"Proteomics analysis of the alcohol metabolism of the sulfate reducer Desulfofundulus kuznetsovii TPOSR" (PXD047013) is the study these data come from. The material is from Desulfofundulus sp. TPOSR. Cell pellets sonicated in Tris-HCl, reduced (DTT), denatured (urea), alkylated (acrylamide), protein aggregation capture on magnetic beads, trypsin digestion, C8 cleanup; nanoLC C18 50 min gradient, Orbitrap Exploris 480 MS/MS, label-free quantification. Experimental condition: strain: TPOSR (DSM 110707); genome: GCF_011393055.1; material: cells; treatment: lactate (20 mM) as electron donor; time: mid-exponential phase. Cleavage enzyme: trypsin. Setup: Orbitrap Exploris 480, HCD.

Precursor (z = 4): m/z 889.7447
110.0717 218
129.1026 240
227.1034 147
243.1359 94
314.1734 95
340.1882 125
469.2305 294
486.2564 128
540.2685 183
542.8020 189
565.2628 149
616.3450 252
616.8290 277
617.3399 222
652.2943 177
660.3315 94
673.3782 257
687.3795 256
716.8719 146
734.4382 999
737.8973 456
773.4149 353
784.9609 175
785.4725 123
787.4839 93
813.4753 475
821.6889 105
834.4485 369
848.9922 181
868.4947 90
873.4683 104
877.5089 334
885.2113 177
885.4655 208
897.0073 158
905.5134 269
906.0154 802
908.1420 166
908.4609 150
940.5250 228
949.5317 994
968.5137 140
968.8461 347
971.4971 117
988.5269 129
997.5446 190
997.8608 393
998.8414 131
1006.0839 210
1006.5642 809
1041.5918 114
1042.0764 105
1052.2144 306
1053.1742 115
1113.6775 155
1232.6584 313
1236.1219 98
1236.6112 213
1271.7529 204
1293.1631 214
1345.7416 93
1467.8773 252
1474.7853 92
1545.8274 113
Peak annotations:
787.4839,y7
1113.6775,y11
1271.7529,y13 +GT
1467.8773,y15 +PV
734.4382,y15++
784.9609,y16++ +T
813.4753,y17++ +G
848.9922,y18++ +A
877.5089,y19++ +G
906.0154,y20++ +G
949.5317,y21++ +S
1006.0839,y22++ +L
1041.5918,y23++ +A
905.5134,b8
1006.5642,b9 +T
1232.6584,b11 +PE
616.8290,b11++
1345.7416,b12 +L
673.3782,b12++
1474.7853,b13 +E
737.8973,b13++
1545.8274,b14 +A
773.4149,b14++
873.4683,b16++ +LS
868.4947,y19-H2O++
897.0073,y20-H2O++
940.5250,y21-H2O++
227.1034,PE internal
243.1359,EI internal
314.1734,IAE internal
340.1882,PEL internal
469.2305,PELE internal
540.2685,PELEA internal
110.0717,Imm-H
Best hit: LIAEVHEITPELEALSGGAGTPVGTGGIVTKLQAAR (prob. 0.90)
Modified residues: none
Molecular formula: C156H263N43O51
Calculated mass: 3554.9308 Da
Error: +5.3 ppm
Cleavages seen: 16 of 35
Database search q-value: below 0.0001
Protein: Glutamate 5-kinase (proB, A0A1M6FHX1)
Residues: 193-228
Observed mass: 3554.950 Da
Stretches of unproven order: L1-I8, P10-E11, P22-V23, G24-T25, G26-V29, T30-R36